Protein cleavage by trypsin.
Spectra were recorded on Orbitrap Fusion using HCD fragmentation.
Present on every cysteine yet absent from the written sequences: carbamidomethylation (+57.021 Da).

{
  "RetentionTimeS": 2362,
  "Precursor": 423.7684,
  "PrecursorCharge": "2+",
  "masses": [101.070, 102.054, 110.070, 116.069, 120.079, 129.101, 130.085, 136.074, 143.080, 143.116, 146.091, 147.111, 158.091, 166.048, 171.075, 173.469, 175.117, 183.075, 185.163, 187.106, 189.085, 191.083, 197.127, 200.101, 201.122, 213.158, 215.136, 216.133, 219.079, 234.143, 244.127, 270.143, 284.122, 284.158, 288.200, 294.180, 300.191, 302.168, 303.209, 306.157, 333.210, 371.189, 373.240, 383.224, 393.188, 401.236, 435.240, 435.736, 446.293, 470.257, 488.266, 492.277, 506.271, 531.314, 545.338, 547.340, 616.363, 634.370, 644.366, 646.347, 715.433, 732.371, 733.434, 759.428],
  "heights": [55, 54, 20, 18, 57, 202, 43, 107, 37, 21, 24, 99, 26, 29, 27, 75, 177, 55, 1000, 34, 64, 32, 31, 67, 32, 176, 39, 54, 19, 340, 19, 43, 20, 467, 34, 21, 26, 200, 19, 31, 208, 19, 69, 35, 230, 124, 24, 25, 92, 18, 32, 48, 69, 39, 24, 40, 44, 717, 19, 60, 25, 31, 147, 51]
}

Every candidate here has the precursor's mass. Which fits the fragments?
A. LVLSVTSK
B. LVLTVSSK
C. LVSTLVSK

Answer: C, LVSTLVSK. Matched ions (b and y): 5 for A, 5 for B and 10 for C.

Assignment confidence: 0.99
Fragment assignments: y1 = 147.111; y2 = 234.143; y3 = 333.210; y4 = 446.293; y5 = 547.340; y6 = 634.370; y7 = 733.434; b2 = 213.158; b3 = 300.191; b4 = 401.236; y1-H2O = 129.101; y1-NH3 = 130.085; y2-H2O = 216.133; y4-NH3 2+ = 215.136; y6-H2O = 616.363; y7-H2O = 715.433; b4-H2O = 383.224; a2 = 185.163; a4 = 373.240; int(ST-H2O) = 171.075; int(VS) = 187.106; int(ST) = 189.085; int(STL-H2O) = 284.158; int(STL) = 302.168